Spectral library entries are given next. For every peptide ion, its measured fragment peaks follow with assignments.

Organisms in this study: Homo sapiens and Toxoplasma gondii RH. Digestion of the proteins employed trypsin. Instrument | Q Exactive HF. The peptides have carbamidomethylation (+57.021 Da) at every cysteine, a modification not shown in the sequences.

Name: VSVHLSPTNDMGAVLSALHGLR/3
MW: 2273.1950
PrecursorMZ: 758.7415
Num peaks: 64
110.072 2 H immonium
120.081 3
129.103 1
136.076 3
175.119 3 y_1
201.124 2 int(LS)
228.135 1 int(GAV)
229.119 1
251.151 1 int(HL)
263.140 4
288.204 2 y_2
343.204 2
345.225 3 y_3
377.225 3 y_7²⁺
395.239 2 a_4
399.165 2
423.235 7 b_4
428.179 5 int(PTND)
433.763 3 y_8²⁺
465.256 2 y_4-NH3
472.276 7
482.285 11 y_4
495.192 2
501.283 2
508.327 4 a_5
510.264 2
517.254 2 b_10-NH3²⁺
524.284 2
525.766 12 b_10²⁺
536.323 4 b_5
544.281 3
554.261 3
562.254 4
595.365 8 y_5
605.349 4 b_6-H2O
607.275 3
610.798 3 b_12-H2O²⁺
619.795 4 b_12²⁺
620.300 6
623.357 18 b_6
639.322 3
655.309 4 b_13²⁺
666.413 16 y_6
683.415 3
697.317 3
705.354 3
736.413 3 y_7-NH3
753.438 73 y_7
760.390 20
765.356 5
773.372 6
866.524 100 y_8
906.472 6
931.504 10
935.488 5 b_9
942.473 8
952.464 6
965.597 43 y_9
1033.487 8 b_10-NH3
1036.624 18 y_10
1050.521 41 b_10
1093.650 64 y_11
1224.670 9 y_12
1309.628 26 b_13
P(correct): 0.99

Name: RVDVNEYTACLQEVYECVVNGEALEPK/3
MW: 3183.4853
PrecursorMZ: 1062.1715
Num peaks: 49
244.166 4 y_2
258.109 2 int(QE)
355.199 4 y_3-H2O
371.199 2 b_3
374.171 2
402.181 2 int(CLQ)
470.264 1 b_4
486.297 2 y_4
502.273 2
550.974 1
557.333 3 y_5
559.234 1
574.123 1
584.314 2 b_5
657.346 2
696.310 3
698.351 2
713.357 6 b_6
737.349 4
739.903 8
743.397 7 y_7
789.872 6 b_13²⁺
813.389 3
823.391 3
840.402 3 y_8-NH3
857.430 10 y_8
873.411 3
876.423 18 b_7
956.494 17 y_9
967.472 5
972.507 5
977.478 10 b_8
1011.508 4
1020.532 7
1048.509 29 b_9
1055.579 5 y_10
1094.501 5
1100.579 6
1117.527 7
1183.584 5
1208.540 28 b_10
1215.606 16 y_11
1321.629 19 b_11
1344.639 13 y_12
1450.641 17
1478.787 100
1507.703 30 y_13
1578.729 23 b_13
1591.860 16
P(correct): 0.99

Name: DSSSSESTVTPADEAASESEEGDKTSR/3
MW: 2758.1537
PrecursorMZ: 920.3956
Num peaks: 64
272.089 2 b_3-H2O
284.125 2 int(PAD)
341.106 1
359.119 3 b_4-H2O
363.198 1 y_3
385.173 1 int(TPAD)
413.168 3 int(PADE)
446.153 1 b_5-H2O
484.204 3 int(PADEA)
491.294 6 y_4
539.177 2
545.201 2
555.243 3 int(PADEAA)
557.178 2
575.196 2 b_6-H2O
585.253 1
612.782 2
642.272 2
663.344 6 y_6
683.806 2 y_13²⁺
695.334 8
727.262 2
739.320 2 y_14-H2O²⁺
745.268 2
748.330 5 y_14²⁺
771.321 1
792.388 8 y_7
805.848 8 y_15²⁺
841.363 4 y_16²⁺
843.700 2
844.351 3
856.392 2
862.369 1
871.398 3
880.882 12 y_17-H2O²⁺
889.889 100 y_17²⁺
908.439 2
918.394 4
931.406 11 y_18-H2O²⁺
940.413 65 y_18²⁺
945.385 2
981.425 2 y_19-NH3²⁺
989.945 14 y_19²⁺
993.441 4
995.476 8
1008.463 24 y_9
1040.470 9 y_20²⁺
1050.459 6
1083.984 25 y_21²⁺
1086.477 3
1110.506 5
1137.510 19 y_10
1149.010 4
1165.998 10
1192.022 8 y_23²⁺
1206.514 4 y_11-H2O
1224.535 46 y_11
1265.045 13
1295.574 34 y_12
1353.600 9
1366.613 25 y_13
1495.651 16 y_14
1610.686 10 y_15
1778.783 54 y_17
P(correct): 0.99

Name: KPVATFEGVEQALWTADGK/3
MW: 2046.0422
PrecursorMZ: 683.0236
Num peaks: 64
120.081 6 F immonium
129.103 7 y_1-H2O
136.076 4
159.092 3 W immonium
173.093 3
175.119 4
201.087 7
318.094 3
319.163 4 y_3
390.200 7 y_4
458.252 3
475.244 10
491.248 19 y_5
523.263 5
530.253 4
537.315 10
588.329 16
624.310 4
629.824 5
651.295 6
659.315 8 y_6-H2O
677.326 35 y_6
681.335 35
695.411 4
701.364 7
706.334 5
723.356 17
735.397 43
742.333 4
760.335 4
773.417 14 b_7
776.406 4
790.406 26 y_7
794.411 12
808.392 6
812.456 15
823.366 4
830.443 38 b_8
836.442 21
848.476 34
861.450 26 y_8
873.523 4
895.473 6
905.442 6
911.494 7 b_9-H2O
921.473 9
925.556 5
929.507 37 b_9
949.521 18
958.517 15
972.480 6 y_9-NH3
977.521 25
989.511 9 y_9
992.517 21
1008.520 15
1012.578 8
1031.527 6
1049.537 15
1058.548 18 b_10
1064.554 100
1109.643 28
1118.531 16 y_10
1163.620 47
1196.661 15
P(correct): 0.99

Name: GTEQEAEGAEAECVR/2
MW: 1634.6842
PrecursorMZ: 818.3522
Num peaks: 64
110.072 1
129.102 4
138.055 1
169.097 2
175.119 6 y_1
210.026 1
212.104 2
213.087 1
227.102 1
230.114 2 int(EQ-CO)
241.082 2
258.110 4 int(EQ)
270.109 2 b_3-H2O
282.107 1
284.123 2
286.144 1
288.118 1 b_3
300.119 3
303.214 10
305.902 1
311.135 1
313.153 1
328.114 1
337.110 1
341.144 2
352.116 1
369.140 2
371.159 3
381.140 2
398.163 2 b_4-H2O
401.169 3 int(AEAE)
434.221 5 y_3
454.196 3
489.236 2
512.285 4
529.310 70
555.250 3
563.258 4 y_4
569.261 3
598.248 5 b_6-H2O
628.381 16
634.305 16 y_5
747.832 5
763.335 15 y_6
765.439 30
783.356 5
801.349 7
834.375 12 y_7
836.469 12
873.377 7 y_8-H2O
891.400 70 y_8
940.398 11
950.517 16
981.447 10
1009.431 35
1020.442 65 y_9
1037.543 56
1080.501 15
1091.478 100 y_10
1108.495 40
1133.500 10
1165.601 29
1220.515 31 y_11
1468.704 27
P(correct): 0.99

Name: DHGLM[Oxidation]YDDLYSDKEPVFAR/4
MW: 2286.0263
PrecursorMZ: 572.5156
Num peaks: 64
110.072 2 H immonium
120.081 8 F immonium
129.103 6
136.076 13 Y immonium
147.113 3
158.093 6 y_1-NH3
173.129 6
175.119 11 y_1
201.124 5 int(DL-CO)
226.119 4
229.118 2 int(DL)
244.130 3 int(DK)
246.157 2 y_2
249.160 2 int(LY-CO)
253.093 7 b_2
260.197 2
277.156 3 int(LY)
279.098 2 int(YD)
285.156 3
290.147 6
310.115 9 b_3
332.156 2
348.193 3
353.182 4
357.179 3
374.215 9
376.195 2 y_3-NH3
393.226 15 y_3
394.126 3 int(YDD)
395.204 4 a_4
423.198 23 b_4
460.204 4 int(SDKE)
484.172 5
489.241 5
492.294 3 y_4
503.281 5
506.244 6
539.294 4
552.225 4 b_5-H2O
555.293 5
563.619 4
568.219 14
570.235 32 b_5
582.561 4
586.262 9
589.347 100 y_5
593.311 5
603.286 18
606.305 4 y_10²⁺
630.830 14
695.821 10
706.381 6
718.393 37 y_6
731.401 15
733.291 6 b_6
759.872 40
775.408 9
777.416 27
844.484 21
846.466 15
890.512 12
961.517 26 y_8
963.350 34 b_8
1048.541 43 y_9
P(correct): 0.99